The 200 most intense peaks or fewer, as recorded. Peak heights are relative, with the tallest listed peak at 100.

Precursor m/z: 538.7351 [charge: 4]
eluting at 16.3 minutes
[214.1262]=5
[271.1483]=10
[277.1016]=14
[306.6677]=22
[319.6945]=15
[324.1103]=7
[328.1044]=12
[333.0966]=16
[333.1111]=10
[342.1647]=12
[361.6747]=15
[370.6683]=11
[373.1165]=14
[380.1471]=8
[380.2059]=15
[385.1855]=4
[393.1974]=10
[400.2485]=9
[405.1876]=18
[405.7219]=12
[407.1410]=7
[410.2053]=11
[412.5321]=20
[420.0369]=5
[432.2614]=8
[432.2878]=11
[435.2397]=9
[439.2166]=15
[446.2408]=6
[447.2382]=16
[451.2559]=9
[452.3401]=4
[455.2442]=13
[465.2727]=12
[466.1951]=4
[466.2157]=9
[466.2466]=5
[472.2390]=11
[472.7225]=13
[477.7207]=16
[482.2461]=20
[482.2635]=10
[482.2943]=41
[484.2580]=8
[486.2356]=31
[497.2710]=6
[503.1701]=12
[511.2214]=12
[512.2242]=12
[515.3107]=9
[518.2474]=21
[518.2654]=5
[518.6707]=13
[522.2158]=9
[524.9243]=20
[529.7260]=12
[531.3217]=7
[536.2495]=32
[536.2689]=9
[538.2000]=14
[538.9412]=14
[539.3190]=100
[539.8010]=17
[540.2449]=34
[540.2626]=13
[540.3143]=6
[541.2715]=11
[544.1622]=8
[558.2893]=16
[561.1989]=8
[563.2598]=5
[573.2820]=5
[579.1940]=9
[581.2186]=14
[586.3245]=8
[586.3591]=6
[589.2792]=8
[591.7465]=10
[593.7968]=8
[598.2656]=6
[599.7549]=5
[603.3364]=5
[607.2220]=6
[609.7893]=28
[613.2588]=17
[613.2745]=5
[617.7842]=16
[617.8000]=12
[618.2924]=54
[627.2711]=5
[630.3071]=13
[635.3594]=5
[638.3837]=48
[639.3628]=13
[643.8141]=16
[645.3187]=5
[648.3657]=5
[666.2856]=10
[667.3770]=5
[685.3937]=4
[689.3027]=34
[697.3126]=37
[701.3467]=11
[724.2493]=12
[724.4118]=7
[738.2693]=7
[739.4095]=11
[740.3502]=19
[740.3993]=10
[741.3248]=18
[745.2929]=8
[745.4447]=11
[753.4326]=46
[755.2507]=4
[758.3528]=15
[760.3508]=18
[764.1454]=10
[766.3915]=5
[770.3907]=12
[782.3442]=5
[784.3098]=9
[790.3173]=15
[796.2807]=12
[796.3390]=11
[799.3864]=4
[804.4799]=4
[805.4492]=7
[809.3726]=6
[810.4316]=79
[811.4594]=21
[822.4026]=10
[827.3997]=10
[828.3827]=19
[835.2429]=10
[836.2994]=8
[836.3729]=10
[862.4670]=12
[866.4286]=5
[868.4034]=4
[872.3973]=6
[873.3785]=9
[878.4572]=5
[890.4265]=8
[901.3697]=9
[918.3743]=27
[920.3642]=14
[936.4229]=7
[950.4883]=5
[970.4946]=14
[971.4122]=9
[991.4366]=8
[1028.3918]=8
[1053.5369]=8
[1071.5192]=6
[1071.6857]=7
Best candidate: GATKGGNDGC[Carbamidomethyl]YTC[Carbamidomethyl]GDVGHVAR, probable, 90%
Modifications: carbamidomethylation on C10 and carbamidomethylation on C13 | Monoisotopic mass: 2150.9222 Da | Mass error: -5.1 ppm | Share of listed intensity explained: 20% | Bonds covered: 7 of 20 | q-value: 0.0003 | Organism: Arabidopsis thaliana | Observed mass: 2150.911 Da | Order not shown by the fragments: G1-G9, G14-D15, V16-G17, H18-R21
Marked peaks: 319.6945 is y6^2+; 342.1647 is b8-H2O^2+; 370.6683 is b9-H2O^2+; 405.7219 is y8^2+; 482.2943 is y4; 536.2495 is y10^2+; 591.7465 is b12^2+; 617.7842 is y11^2+; 638.3837 is y6; 689.3027 is y12-NH3^2+; 740.3502 is b9-H2O; 741.3248 is b9-NH3; 758.3528 is b9; 810.4316 is y8; 901.3697 is b10-NH3; 918.3743 is b10; 1071.5192 is y10

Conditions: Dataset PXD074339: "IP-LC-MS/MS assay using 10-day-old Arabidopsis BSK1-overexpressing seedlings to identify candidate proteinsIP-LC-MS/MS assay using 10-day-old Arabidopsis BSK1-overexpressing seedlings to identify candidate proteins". Sampled organism(s): Arabidopsis thaliana. Sample details: material: seedlings; time: 10 days; extract: anti-GFP immunoprecipitation. Digestion: trypsin. Peptides were fragmented with CID and the spectra were recorded on timsTOF Pro.